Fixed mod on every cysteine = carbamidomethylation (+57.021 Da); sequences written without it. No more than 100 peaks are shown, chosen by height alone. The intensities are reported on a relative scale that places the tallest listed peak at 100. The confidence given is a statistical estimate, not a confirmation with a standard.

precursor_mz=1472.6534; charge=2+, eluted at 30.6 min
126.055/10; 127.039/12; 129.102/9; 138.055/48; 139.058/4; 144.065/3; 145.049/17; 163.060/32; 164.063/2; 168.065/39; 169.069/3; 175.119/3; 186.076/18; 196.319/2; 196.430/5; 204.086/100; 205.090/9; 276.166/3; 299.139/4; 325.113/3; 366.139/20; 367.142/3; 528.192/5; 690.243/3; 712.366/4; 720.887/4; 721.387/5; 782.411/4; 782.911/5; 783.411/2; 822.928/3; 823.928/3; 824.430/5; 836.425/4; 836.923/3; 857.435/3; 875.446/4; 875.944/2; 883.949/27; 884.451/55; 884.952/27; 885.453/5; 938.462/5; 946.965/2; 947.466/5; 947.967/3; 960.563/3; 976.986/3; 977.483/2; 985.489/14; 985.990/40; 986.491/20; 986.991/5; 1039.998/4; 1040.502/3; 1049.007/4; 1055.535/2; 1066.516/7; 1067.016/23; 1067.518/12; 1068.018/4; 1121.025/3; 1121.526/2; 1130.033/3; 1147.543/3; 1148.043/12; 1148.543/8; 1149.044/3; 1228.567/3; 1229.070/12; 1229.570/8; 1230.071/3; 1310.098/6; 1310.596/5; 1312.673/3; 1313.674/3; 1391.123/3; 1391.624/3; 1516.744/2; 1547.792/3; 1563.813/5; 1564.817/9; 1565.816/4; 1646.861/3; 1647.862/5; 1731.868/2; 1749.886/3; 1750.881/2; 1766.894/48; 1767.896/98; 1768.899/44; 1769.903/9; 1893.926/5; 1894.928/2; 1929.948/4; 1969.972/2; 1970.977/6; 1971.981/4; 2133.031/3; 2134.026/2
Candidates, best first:
  YYKGSLSYLN(HexNAc2Hex6)VTR at M+2	90%
Modified residues: an N-glycan of composition HexNAc2Hex6 on N10 | Explained intensity: 77% | Backbone bonds with an ion: 3 of 12 | Protein match: Cathepsin D (CTSD, P07339) | Position in protein: 254-266 | Precursor neutral mass: 2943.292 Da (M+2 peak) | Order not shown by the fragments: Y1-L6, S7-V11
Identified fragments: HexNAc fragment = 138.055, HexNAc fragment isotope = 139.058, HexNAc fragment = 144.065, HexNAc-2H2O = 168.065, HexNAc-2H2O isotope = 169.069, y1 = 175.119, HexNAc-H2O = 186.076, HexNAc = 204.086, HexNAc isotope = 205.090, y2 = 276.166, a2 = 299.139, HexHexNAc = 366.139, HexHexNAc isotope = 367.142, Hex2HexNAc = 528.192, b6 = 712.366, Y0++ = 782.411, Y0++ isotope = 782.911, Y0++ 2nd isotope = 783.411, Y1++ = 883.949, Y1++ isotope = 884.451, Y1++ 2nd isotope = 884.952, Y1++ 3rd isotope = 885.453, Y2++ = 985.489, Y2++ isotope = 985.990, Y2++ 2nd isotope = 986.491, Y2++ 3rd isotope = 986.991, Y3++ = 1066.516, Y3++ isotope = 1067.016, Y3++ 2nd isotope = 1067.518, Y3++ 3rd isotope = 1068.018, Y4++ = 1147.543, Y4++ isotope = 1148.043, Y4++ 2nd isotope = 1148.543, Y4++ 3rd isotope = 1149.044, Y5++ = 1228.567, Y5++ isotope = 1229.070, Y5++ 2nd isotope = 1229.570, Y5++ 3rd isotope = 1230.071, Y0 = 1563.813, Y0 isotope = 1564.817, Y0 2nd isotope = 1565.816, Y1 = 1766.894, Y1 isotope = 1767.896, Y1 2nd isotope = 1768.899, Y1 3rd isotope = 1769.903, Y2 = 1969.972, Y2 isotope = 1970.977, Y2 2nd isotope = 1971.981

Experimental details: Organism(s): Homo sapiens. The peptides result from digestion with trypsin. The instrument was Q Exactive, and the fragmentation method was HCD.